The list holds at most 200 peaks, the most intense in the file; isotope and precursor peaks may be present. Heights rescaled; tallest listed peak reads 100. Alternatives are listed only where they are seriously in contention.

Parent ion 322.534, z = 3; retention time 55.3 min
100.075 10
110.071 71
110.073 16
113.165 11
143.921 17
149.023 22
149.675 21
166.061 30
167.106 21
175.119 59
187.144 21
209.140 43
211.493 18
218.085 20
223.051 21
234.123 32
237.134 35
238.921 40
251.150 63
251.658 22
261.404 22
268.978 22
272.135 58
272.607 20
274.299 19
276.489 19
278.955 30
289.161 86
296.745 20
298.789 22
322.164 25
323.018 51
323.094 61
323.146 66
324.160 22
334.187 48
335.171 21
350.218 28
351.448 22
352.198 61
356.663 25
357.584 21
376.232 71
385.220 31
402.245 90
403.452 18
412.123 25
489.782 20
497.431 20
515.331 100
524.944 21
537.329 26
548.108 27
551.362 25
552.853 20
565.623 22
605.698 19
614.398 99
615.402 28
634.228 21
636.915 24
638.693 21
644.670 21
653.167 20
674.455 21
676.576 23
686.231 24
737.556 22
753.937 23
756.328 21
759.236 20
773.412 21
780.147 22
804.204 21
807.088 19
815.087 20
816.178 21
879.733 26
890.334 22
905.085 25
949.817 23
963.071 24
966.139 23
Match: TLHVLLNR
Probability correct: 99%
Calculated mass: 964.5818 Da | Explained intensity: 33% | Protein: RING-type E3 ubiquitin transferase (CHLRE_09g389450v5, A0A2K3DDL6) | Organism: Chlamydomonas reinhardtii | Precursor neutral mass: 964.580 Da | Order taken from the database: T1-L2
Fragment matches: 110.071 -> imm(H), 175.119 -> y1+, 187.144 -> a2+, 272.135 -> y2-NH3+, 289.161 -> y2+, 334.187 -> b3-H2O+, 350.218 -> LHV internal, 352.198 -> b3+, 376.232 -> y6++, 385.220 -> y3-NH3+, 402.245 -> y3+, 515.331 -> y4+, 614.398 -> y5+, 615.402 -> y5+ isotope

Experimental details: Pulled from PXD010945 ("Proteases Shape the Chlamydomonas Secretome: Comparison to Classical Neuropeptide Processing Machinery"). In terms of species, the sample is from Chlamydomonas reinhardtii. The sample: material: soluble secretome of mating gametes; extract: SDS-PAGE gel slice, tryptic digest. Peptides were generated by digestion with trypsin. The instrument was Orbitrap Fusion.